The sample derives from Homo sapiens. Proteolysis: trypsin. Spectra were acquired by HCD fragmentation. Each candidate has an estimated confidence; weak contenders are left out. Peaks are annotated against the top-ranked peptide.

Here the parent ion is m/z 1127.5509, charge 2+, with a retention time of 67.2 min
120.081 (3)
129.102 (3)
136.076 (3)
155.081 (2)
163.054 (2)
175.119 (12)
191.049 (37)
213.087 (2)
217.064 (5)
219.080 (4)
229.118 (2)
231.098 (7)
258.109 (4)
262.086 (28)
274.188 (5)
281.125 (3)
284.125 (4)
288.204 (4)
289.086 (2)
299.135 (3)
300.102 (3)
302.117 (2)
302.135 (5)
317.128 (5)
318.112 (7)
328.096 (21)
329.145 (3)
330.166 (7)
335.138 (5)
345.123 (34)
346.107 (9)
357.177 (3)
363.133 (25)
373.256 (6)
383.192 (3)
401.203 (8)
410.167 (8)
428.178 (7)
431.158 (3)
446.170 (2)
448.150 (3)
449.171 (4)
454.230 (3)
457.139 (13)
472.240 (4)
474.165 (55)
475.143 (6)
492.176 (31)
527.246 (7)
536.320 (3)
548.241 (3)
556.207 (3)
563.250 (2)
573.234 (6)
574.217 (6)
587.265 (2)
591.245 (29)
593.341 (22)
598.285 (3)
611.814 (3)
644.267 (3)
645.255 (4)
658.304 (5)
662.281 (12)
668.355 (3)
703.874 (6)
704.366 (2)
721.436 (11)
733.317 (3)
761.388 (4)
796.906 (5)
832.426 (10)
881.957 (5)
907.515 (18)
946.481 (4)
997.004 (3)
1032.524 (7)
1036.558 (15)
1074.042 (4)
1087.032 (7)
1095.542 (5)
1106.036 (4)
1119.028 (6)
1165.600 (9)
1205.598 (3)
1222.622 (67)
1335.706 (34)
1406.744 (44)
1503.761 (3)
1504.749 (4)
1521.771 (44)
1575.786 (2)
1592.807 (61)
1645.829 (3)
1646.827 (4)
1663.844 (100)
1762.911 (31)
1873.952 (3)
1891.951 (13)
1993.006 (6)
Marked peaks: 175.119: y1 +R | 274.188: y2 +V | 373.256: y3 +V | 536.320: y4 +Y | 593.341: y5 +G | 721.436: y6 +K | 907.515: y7 +W | 1036.558: y8 +E | 1165.600: y9 +E | 1222.622: y10 +G | 611.814: y10++ | 1335.706: y11 +L | 668.355: y11++ | 1406.744: y12 +A | 703.874: y12++ | 1521.771: y13 +D | 761.388: y13++ | 1592.807: y14 +A | 796.906: y14++ | 1663.844: y15 +A | 832.426: y15++ | 1762.911: y16 +V | 881.957: y16++ | 1891.951: y17 +E | 946.481: y17++ | 1993.006: y18 +T | 997.004: y18++ | 1032.524: y19++ +A | 191.049: b1 +[+43.0058]-M[+15.9949] | 262.086: b2 +A | 363.133: b3 +T | 492.176: b4 +E | 591.245: b5 +V | 662.281: b6 +A | 733.317: b7 +A | 1205.598: y10-NH3 | 1503.761: y13-H2O | 1504.749: y13-NH3 | 1575.786: y14-NH3 | 1645.829: y15-H2O | 1646.827: y15-NH3 | 1873.952: y17-H2O | 299.135: b3-CH4SO | 345.123: b3-H2O | 428.178: b4-CH4SO | 474.165: b4-H2O | 527.246: b5-CH4SO | 573.234: b5-H2O | 598.285: b6-CH4SO | 644.267: b6-H2O | 163.054: a1 | 335.138: a3 | 563.250: a5 | 1095.542: precursor-CH4SO++ | 1119.028: precursor-NH3++ | 213.087: int TE-H2O | 229.118: int EV | 231.098: int TE | 258.109: int AAD | 284.125: int ATE-H2O | 302.135: int ATE | 329.145: int AADA | 330.166: int TEV | 357.177: int VAAD | 401.203: int ATEV | 136.076: Y immonium
Putative peptide: [+43.0058]-M[+15.9949]ATEVAADALGEEWKGYVVR
Match probability: 99%
Formula: C98H152N26O33S
Monoisotopic mass: 2253.0736 Da
Intensity explained: 85%
From protein: Small ribosomal subunit protein eS6 (RPS6, P62753)
Protein positions: 32-51
Residues the ladder does not order: none